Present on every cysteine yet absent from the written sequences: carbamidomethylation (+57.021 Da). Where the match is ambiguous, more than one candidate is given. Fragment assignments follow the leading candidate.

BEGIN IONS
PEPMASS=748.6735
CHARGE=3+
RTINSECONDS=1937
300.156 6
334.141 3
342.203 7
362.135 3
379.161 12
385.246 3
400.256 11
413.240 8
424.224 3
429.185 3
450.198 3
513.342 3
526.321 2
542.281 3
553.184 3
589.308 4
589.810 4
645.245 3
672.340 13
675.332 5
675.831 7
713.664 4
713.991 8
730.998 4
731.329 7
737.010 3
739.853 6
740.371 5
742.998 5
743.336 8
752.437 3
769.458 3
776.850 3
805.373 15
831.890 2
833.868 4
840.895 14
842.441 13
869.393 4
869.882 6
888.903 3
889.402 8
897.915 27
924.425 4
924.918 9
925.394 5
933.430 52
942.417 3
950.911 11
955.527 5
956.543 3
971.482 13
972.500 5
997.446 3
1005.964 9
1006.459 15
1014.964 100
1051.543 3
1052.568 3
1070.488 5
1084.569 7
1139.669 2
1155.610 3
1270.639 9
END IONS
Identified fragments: y4 at 400.26 | y5 at 513.34 | y7 at 769.46 | y8 at 955.53 | y10 at 1139.67 | y12++ at 675.33 | y13++ at 739.85 | y14++ at 805.37 | y15++ at 840.90 | y16++ at 897.92 | y17++ at 933.43 | y18++ at 1014.96 | b3 at 379.16 | b4 at 450.20 | y7-NH3 at 752.44 | y15-H2O++ at 831.89 | y16-H2O++ at 888.90 | y16-NH3++ at 889.40 | y17-H2O++ at 924.43 | y17-NH3++ at 924.92 | y18-H2O++ at 1005.96 | y18-NH3++ at 1006.46 | y19-NH3++ at 1070.49 | b3-NH3 at 362.14 | precursor-NH3+++ at 743.00 | y12++ isotope at 675.83 | precursor-NH3+++ isotope at 743.34
Best candidate: SQYANAMEGDALWQQLPVGK with a calcium ion in place of two protons (+37.947 Da); the site is not settled (confidence 90%)

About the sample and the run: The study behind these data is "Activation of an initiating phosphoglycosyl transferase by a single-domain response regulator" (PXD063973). Derived from Myxococcus xanthus DK 1622. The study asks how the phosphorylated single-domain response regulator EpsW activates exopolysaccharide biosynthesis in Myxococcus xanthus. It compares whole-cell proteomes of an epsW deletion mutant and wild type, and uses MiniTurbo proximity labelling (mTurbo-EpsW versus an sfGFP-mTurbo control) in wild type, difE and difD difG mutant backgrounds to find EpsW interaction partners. Experimental condition: strain: DK1622 background; material: cells. The peptides result from digestion with trypsin. Peptides were fragmented with HCD and the spectra were recorded on Orbitrap Exploris 480.